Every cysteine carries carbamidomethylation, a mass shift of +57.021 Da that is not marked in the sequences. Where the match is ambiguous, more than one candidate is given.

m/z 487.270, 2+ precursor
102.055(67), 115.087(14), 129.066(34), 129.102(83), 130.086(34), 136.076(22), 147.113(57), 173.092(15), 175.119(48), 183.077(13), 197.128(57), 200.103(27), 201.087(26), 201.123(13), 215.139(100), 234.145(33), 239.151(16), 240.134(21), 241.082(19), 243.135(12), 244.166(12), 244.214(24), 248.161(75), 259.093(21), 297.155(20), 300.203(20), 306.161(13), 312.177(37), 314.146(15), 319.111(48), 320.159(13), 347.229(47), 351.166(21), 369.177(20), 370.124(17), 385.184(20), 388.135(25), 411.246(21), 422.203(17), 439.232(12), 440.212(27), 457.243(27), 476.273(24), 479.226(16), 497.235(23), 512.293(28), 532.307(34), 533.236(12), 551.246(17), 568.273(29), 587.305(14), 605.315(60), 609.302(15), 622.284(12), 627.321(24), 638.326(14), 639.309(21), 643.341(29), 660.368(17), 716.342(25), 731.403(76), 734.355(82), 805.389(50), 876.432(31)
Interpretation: EIAQNAISK
Probability: 99%
Bonds covered: 6 of 8 | Protein: RNA recognition motif domain containing protein (EHI_017030, C4MAK5) | Protein's organism: Entamoeba histolytica | Precursor neutral mass: 972.525 Da
Ions assigned: 102.055 -> a(1); 129.102 -> y(1)-H2O; 130.086 -> y(1)-NH3; 147.113 -> y(1); 201.123 -> y(4)-NH3(2+); 215.139 -> a(2); 234.145 -> y(2); 243.135 -> b(2); 314.146 -> int AQN; 347.229 -> y(3); 385.184 -> int AQNA; 532.307 -> y(5); 609.302 -> b(6)-H2O; 643.341 -> y(6)-NH3; 660.368 -> y(6); 731.403 -> y(7)
Looks chimeric with: QKEAQAAEEEVTK (3+), giving 248.161 -> y(2); 457.243 -> b(4); 476.273 -> y(4); 605.315 -> y(5); 734.355 -> y(6); 805.389 -> y(7); 876.432 -> y(8)

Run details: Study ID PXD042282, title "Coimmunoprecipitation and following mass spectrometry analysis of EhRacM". Sample from Entamoeba histolytica HM-1:IMSS. Conditions of this sample: strain: HM-1:IMSS; material: trophozoites; genotype: HA-EhRacM overexpression; treatment: DSP crosslinking; medium: BIS medium; extract: anti-HA co-immunoprecipitation eluate. Protease for the digest: trypsin. The instrument was Orbitrap Fusion Lumos.